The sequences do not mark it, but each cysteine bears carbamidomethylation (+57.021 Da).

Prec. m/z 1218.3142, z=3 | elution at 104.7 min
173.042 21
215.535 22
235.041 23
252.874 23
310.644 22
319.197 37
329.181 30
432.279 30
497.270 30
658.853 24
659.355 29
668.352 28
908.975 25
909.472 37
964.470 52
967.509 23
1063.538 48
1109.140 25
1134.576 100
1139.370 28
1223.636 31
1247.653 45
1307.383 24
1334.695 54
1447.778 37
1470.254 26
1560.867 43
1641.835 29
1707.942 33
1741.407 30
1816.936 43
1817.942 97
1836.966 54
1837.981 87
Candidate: unidentified

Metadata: Species sampled: Homo sapiens. Proteolysis was carried out with trypsin. For these measurements the instrument was Orbitrap Fusion Lumos and fragmentation was done by HCD.